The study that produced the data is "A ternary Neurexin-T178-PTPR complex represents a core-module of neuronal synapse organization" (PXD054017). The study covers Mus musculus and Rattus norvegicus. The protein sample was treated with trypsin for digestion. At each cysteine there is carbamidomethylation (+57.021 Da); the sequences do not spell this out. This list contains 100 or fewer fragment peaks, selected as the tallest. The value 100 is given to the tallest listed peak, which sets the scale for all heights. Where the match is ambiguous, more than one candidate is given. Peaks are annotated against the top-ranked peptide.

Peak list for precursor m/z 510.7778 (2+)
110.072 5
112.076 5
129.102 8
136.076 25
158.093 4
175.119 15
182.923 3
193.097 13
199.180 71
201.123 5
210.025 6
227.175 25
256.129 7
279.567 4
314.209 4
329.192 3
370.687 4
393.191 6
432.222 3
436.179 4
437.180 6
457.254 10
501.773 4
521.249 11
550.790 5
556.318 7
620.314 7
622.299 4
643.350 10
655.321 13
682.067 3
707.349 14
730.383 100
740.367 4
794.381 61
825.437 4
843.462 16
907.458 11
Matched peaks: 730.383 [y7-CH4SO] | 199.180 [a2] | 794.381 [y7] | 227.175 [b2] | 843.462 [y8-CH4SO] | 175.119 [y1] | 707.349 [y6] | 907.458 [y8] | 521.249 [y4] | 643.350 [y6-CH4SO] | 457.254 [y4-CH4SO] | 556.318 [y5-CH4SO] | 620.314 [y5] | 393.191 [y3] | 201.123 [int LS] | 501.773 [p-H2O++] | 158.093 [y1-NH3] | 314.209 [b3] | 329.192 [y3-CH4SO]
Putative peptide: ILSSVQAM[Oxidation]R (confidence 0.99)
Modifications: oxidation on M8 | Calculated mass: 1019.5434 Da | Precursor mass error: -2.3 ppm | Explained intensity: 75% | Bond coverage: 7 of 8 | Residues whose order the peaks leave open: A7-M8